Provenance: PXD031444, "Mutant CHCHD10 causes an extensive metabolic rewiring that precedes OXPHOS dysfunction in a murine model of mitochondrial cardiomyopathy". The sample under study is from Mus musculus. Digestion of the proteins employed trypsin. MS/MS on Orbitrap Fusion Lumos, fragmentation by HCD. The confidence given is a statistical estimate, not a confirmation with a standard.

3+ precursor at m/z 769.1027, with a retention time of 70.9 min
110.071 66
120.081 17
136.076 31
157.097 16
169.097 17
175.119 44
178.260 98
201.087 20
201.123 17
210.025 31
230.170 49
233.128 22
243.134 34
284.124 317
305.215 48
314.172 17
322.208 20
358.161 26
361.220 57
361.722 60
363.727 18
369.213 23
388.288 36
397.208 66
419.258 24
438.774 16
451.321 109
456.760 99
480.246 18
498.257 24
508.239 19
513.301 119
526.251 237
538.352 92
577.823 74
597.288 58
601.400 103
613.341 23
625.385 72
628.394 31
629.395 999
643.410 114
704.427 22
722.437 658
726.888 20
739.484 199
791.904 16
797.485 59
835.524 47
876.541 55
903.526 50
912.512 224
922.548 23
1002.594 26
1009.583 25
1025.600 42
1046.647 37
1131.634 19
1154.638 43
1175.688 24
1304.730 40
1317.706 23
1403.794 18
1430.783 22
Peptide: [+304.2071]-GGPIPADLEAASSLPSSK[+304.2071]
Match probability: 99%
Alternatives: nothing close
Modified residues: a TMTpro tag on the N-terminus and a TMTpro tag on K18
Calculated mass: 2304.2822 Da
Precursor error: +1.8 ppm
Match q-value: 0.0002
Source protein: Mitotic spindle assembly checkpoint protein MAD1 (Mad1l1, Q9WTX8)
Species: Mus musculus
Precursor neutral mass: 2304.286 Da
Assignments:
m/z 169.097: int(PA)
m/z 201.087: int(EA)
m/z 201.123: int(SL)
m/z 243.134: int(LE)
m/z 284.124: int(PAD)
m/z 305.215: intact tag
m/z 314.172: int(LEA)
m/z 358.161: int(DLE)
m/z 361.722: y4^2
m/z 397.208: int(IPAD)
m/z 419.258: b2
m/z 451.321: y1
m/z 526.251: int(PADLE)
m/z 538.352: y2
m/z 597.288: int(PADLEA)
m/z 601.400: a4
m/z 625.385: y3
m/z 629.395: b4
m/z 704.427: y4-H2O
m/z 722.437: y4
m/z 797.485: b6
m/z 835.524: y5
m/z 912.512: b7
m/z 922.548: y6
m/z 1009.583: y7
m/z 1025.600: b8
m/z 1154.638: b9